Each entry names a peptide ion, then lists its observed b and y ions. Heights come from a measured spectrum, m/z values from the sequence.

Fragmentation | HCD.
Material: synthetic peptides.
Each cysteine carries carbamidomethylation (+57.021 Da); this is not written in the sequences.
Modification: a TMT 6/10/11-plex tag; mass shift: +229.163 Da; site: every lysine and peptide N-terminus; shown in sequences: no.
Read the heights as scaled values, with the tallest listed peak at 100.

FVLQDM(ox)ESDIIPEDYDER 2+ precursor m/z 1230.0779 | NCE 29
175.1190=18.0 "y1"
304.1616=70.0 "y2"
377.2386=29.0 "b1"
419.1885=4.0 "y3"
476.3070=33.0 "b2"
582.2518=47.0 "y4"
589.3911=27.0 "b3"
697.2787=13.0 "y5"
717.4497=21.0 "b4"
826.3214=3.0 "y6"
832.4766=45.0 "b5"
923.3741=100.0 "y7"
979.5120=3.0 "b6"
1036.4581=17.0 "y8"
1108.5546=5.0 "b7"
1149.5422=30.0 "y9"
1195.5867=2.0 "b8"
1264.5692=4.0 "y10"
1310.6135=17.0 "b9"
1351.6012=10.0 "y11"
1423.6976=16.0 "b10"
1480.6438=4.0 "y12"
1536.7817=33.0 "b11"
1627.6792=9.0 "y13"
1742.7062=3.0 "y14"
1762.8771=2.0 "b13"
1877.9041=5.0 "b14"
1983.8488=3.0 "y16"

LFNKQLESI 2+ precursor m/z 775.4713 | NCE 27
219.1339=2.0 "y2"
343.2543=18.0 "b1"
481.3154=5.0 "b4^2+"
490.3227=7.0 "b2"
545.3447=15.0 "b5^2+"
589.3192=1.0 "y5"
601.8867=34.0 "b6^2+"
604.3656=4.0 "b3"
666.4080=100.0 "b7^2+"
709.9240=46.0 "b8^2+"
946.5771=2.0 "y6"
961.6235=2.0 "b4"
1060.6200=4.0 "y7"
1207.6884=10.0 "y8"

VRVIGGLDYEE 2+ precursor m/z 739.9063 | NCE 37
148.0604=4.0 "y1"
277.1030=2.0 "y2"
329.2386=2.0 "b1"
377.7605=1.0 "b5^2+"
406.2712=4.0 "b6^2+"
462.8132=3.0 "b7^2+"
485.3397=2.0 "b2"
520.3267=100.0 "b8^2+"
601.8584=9.0 "b9^2+"
666.3797=10.0 "b10^2+"
811.5352=4.0 "b6"
924.6192=2.0 "b7"
1039.6461=22.0 "b8"
1202.7095=1.0 "b9"

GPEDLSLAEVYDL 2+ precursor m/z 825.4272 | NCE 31
247.1288=16.9 "y2"
410.1922=10.8 "y3"
628.3140=19.3 "b4"
741.3980=25.3 "b5"
828.4301=61.4 "b6"
941.5141=60.3 "b7"
1012.5513=47.0 "b8"
1141.5939=100.0 "b9"
1240.6622=37.4 "b10"